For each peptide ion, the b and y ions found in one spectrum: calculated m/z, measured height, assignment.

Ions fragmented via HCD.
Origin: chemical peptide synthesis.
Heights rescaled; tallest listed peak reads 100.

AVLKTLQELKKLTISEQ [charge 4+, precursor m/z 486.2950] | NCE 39
147.076,58 [y1]
171.113,100 [b2]
276.119,2 [y2]
284.197,16 [b3]
377.745,1 [b7++]
498.808,2 [b9++]
513.340,15 [b5]
562.856,2 [b10++]
624.379,3 [y16+++]
626.424,12 [b6]
626.903,7 [b11++]
683.445,10 [b12++]
733.969,4 [b13++]
754.482,9 [b7]
883.525,7 [b8]
996.609,7 [b9]
1124.704,5 [b10]

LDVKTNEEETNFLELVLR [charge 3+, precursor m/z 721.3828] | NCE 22
175.119,33 [y1]
229.118,26 [b2]
288.203,37 [y2]
371.745,13 [y6++]
387.271,38 [y3]
445.279,17 [y7++]
465.232,18 [b8++]
500.355,34 [y4]
502.300,9 [y8++]
529.754,24 [b9++]
552.824,15 [y9++]
557.329,22 [b5]
580.278,28 [b10++]
617.346,9 [y10++]
629.398,100 [y5]
637.299,51 [b11++]
710.833,78 [b12++]
742.482,100 [y6]
767.375,30 [b13++]
800.415,18 [b7]
888.439,29 [b15++]
889.551,38 [y7]
1003.594,23 [y8]
1025.029,20 [y17++]
1273.591,12 [b11]

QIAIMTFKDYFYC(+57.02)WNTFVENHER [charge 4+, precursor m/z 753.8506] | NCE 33
175.119,26 [y1]
242.150,100 [b2]
304.162,12 [y2]
313.187,64 [b3]
392.191,6 [y6++]
426.271,10 [b4]
441.220,18 [y3]
465.725,13 [y7++]
516.249,10 [y8++]
555.263,40 [y4]
573.270,15 [y9++]
666.310,25 [y10++]
684.306,58 [y5]
746.325,21 [y11++]
783.374,67 [y6]
819.364,14 [y18+++]
827.857,7 [y12++]
863.044,9 [y19+++]
901.391,8 [y13++]
930.443,67 [y7]
934.431,7 [b14++]
1031.490,49 [y8]
1048.550,11 [b9]
1104.484,8 [y16++]
1145.533,48 [y9]
1229.566,10 [b19++]
1331.613,21 [y10]
1491.643,9 [y11]

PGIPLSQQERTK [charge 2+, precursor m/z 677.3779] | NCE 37
147.113,3 [y1]
155.081,86 [b2]
248.160,1 [y2]
268.166,16 [b3]
365.218,4 [b4]
404.262,7 [y3]
438.730,4 [y7++]
478.302,1 [b5]
495.272,3 [y8++]
533.304,4 [y4]
543.799,29 [y9++]
600.341,2 [y10++]
661.363,7 [y5]
789.421,8 [y6]
821.452,1 [b8]
876.453,38 [y7]
989.537,15 [y8]
1086.590,100 [y9]
1199.674,1 [y10]
1256.696,5 [y11]

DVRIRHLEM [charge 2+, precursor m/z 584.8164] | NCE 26
150.058,1 [y1]
215.103,1 [b2]
279.101,1 [y2]
371.204,1 [b3]
389.228,1 [b6++]
445.770,1 [b7++]
477.769,2 [y7++]
510.291,8 [b8++]
527.303,100 [y8++]
529.244,2 [y4]
640.389,2 [b5]
685.345,1 [y5]
798.429,1 [y6]

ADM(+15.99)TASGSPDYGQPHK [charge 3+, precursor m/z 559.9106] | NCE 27
147.113,6 [y1]
187.071,11 [b2]
283.656,1 [y5++]
284.172,2 [y2]
334.107,25 [b3]
365.188,17 [y6++]
381.224,26 [y3]
422.701,1 [y7++]
435.154,11 [b4]
471.227,100 [y8++]
506.192,9 [b5]
509.283,2 [y4]
514.743,12 [y9++]
543.254,21 [y10++]
566.305,25 [y5]
586.770,64 [y11++]
593.224,4 [b6]
622.289,51 [y12++]
650.245,3 [b7]
672.813,49 [y13++]
729.368,20 [y6]
737.277,4 [b8]
746.330,14 [y14++]
766.310,1 [b15++]
803.844,2 [y15++]
844.395,13 [y7]
941.448,36 [y8]
949.357,3 [b10]
1028.480,3 [y9]
1085.501,5 [y10]
1172.533,5 [y11]
1243.570,1 [y12]

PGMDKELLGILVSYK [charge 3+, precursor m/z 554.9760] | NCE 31
147.113,13 [y1]
155.081,13 [b2]
248.642,1 [y4++]
265.126,1 [b5++]
286.122,4 [b3]
305.184,3 [y5++]
310.176,14 [y2]
329.647,10 [b6++]
361.726,2 [y6++]
386.189,29 [b7++]
390.237,1 [y7++]
397.208,38 [y3]
401.149,17 [b4]
442.731,14 [b8++]
446.779,3 [y8++]
471.242,8 [b9++]
496.277,36 [y4]
527.784,12 [b10++]
529.244,10 [b5]
584.326,4 [b11++]
609.361,56 [y5]
631.890,4 [y11++]
633.860,1 [b12++]
658.286,12 [b6]
677.376,1 [b13++]
689.403,4 [y12++]
722.445,14 [y6]
754.923,7 [y13++]
771.371,26 [b7]
779.466,100 [y7]
783.434,30 [y14++]
884.455,6 [b8]
892.550,27 [y8]
941.476,18 [b9]
1005.634,8 [y9]
1054.560,8 [b10]
1134.677,4 [y10]
1167.644,1 [b11]

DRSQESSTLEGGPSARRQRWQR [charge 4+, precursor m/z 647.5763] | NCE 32
175.119,2 [y1]
272.135,1 [b2]
303.178,1 [y2]
308.638,1 [b5++]
352.154,1 [b6++]
359.167,1 [b3]
386.223,1 [y8+++]
387.212,1 [y5++]
446.194,1 [b8++]
447.585,1 [y10+++]
465.262,1 [y6++]
466.592,1 [y11+++]
485.599,11 [y12+++]
487.226,1 [b4]
489.257,1 [y3]
502.736,1 [b9++]
528.614,2 [y13+++]
566.308,2 [y14+++]
567.257,1 [b10++]
599.991,2 [y15+++]
605.630,1 [b17+++]
616.269,2 [b5]
622.348,1 [y9++]
629.002,1 [y16+++]
648.316,100 [b18+++]
658.012,2 [y17+++]
670.874,1 [y10++]
699.385,1 [y11++]
701.026,1 [y18+++]
703.301,1 [b6]
727.895,5 [y12++]
743.713,1 [y19+++]
772.723,3 [y20+++]
790.333,1 [b7]
792.417,4 [y13++]
805.062,1 [b21+++]
848.959,1 [y14++]
891.380,2 [b8]
1004.464,1 [b9]
1133.507,1 [b10]

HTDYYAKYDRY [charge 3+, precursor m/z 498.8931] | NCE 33
182.081,23 [y1]
239.114,13 [b2]
338.182,21 [y2]
354.141,18 [b3]
372.687,7 [y5++]
408.206,5 [y6++]
453.209,35 [y3]
489.738,10 [y7++]
517.204,41 [b4]
571.269,10 [y8++]
616.273,100 [y4]
628.783,5 [y9++]
679.307,12 [y10++]
680.267,21 [b5]
744.367,49 [y5]
751.305,11 [b6]
815.405,39 [y6]
978.468,12 [y7]

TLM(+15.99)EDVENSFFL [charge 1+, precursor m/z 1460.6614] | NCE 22
491.217,4 [b4]
606.244,7 [b5]
705.312,40 [b6]
756.356,24 [y6]
834.355,52 [b7]
855.425,7 [y7]
948.398,44 [b8]
970.452,4 [y8]
1035.430,73 [b9]
1099.494,7 [y9]
1182.498,100 [b10]
1246.530,18 [y10]
1329.567,99 [b11]